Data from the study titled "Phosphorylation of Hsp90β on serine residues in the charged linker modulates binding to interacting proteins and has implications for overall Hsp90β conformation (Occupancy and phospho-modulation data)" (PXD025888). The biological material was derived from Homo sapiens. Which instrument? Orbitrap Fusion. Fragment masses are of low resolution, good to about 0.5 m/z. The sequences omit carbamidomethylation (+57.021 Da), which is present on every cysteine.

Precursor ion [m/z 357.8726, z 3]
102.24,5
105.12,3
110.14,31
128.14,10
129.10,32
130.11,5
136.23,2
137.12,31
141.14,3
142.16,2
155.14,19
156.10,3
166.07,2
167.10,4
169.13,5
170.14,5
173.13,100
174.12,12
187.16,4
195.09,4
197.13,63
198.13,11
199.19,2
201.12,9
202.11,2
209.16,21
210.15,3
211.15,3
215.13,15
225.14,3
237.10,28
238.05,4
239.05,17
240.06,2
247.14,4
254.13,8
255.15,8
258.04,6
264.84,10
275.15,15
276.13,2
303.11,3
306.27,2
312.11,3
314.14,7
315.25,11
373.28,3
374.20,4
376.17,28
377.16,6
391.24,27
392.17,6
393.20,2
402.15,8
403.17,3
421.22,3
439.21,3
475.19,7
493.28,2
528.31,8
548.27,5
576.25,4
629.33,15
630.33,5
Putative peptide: EISITHHVK[Label:13C(6)15N(2)] (99%)
Mods: a heavy SILAC label on K9
Formula: C41[13C]6H78N12[15N]2O14
Share of listed intensity explained: 32%
Protein match: Ribosomal protein S6 kinase alpha-1 (RPS6KA1, Q15418)
Protein's organism: Homo sapiens
Observed mass: 1070.596 Da
Order not shown by the fragments: E1-I4
Labelled peaks:
102.24,5 <unknown>
105.12,3 <unknown>
110.14,31 <imm(H)>
128.14,10 <unknown>
129.10,32 <unknown>
130.11,5 <unknown>
136.23,2 <unknown>
137.12,31 <y1-H2O>
141.14,3 <unknown>
142.16,2 <unknown>
155.14,19 <y1>
156.10,3 <unknown>
166.07,2 <unknown>
167.10,4 <unknown>
169.13,5 <unknown>
170.14,5 <unknown>
173.13,100 <unknown>
174.12,12 <unknown>
187.16,4 <unknown>
195.09,4 <unknown>
197.13,63 <unknown>
198.13,11 <unknown>
199.19,2 <unknown>
201.12,9 <unknown>
202.11,2 <unknown>
209.16,21 <unknown>
210.15,3 <unknown>
211.15,3 <unknown>
215.13,15 <a2>
225.14,3 <b2-H2O>
237.10,28 <y2-NH3>
238.05,4 <unknown>
239.05,17 <unknown>
240.06,2 <unknown>
247.14,4 <unknown>
254.13,8 <y2>
255.15,8 <unknown>
258.04,6 <unknown>
264.84,10 <y4^2>
275.15,15 <unknown>
276.13,2 <unknown>
303.11,3 <unknown>
306.27,2 <unknown>
312.11,3 <b3-H2O>
314.14,7 <unknown>
315.25,11 <y5^2>
373.28,3 <unknown>
374.20,4 <unknown>
376.17,28 <unknown>
377.16,6 <unknown>
391.24,27 <y3>
392.17,6 <y3 13C>
393.20,2 <unknown>
402.15,8 <unknown>
403.17,3 <unknown>
421.22,3 <unknown>
439.21,3 <unknown>
475.19,7 <unknown>
493.28,2 <unknown>
528.31,8 <y4>
548.27,5 <unknown>
576.25,4 <unknown>
629.33,15 <y5>
630.33,5 <y5 13C>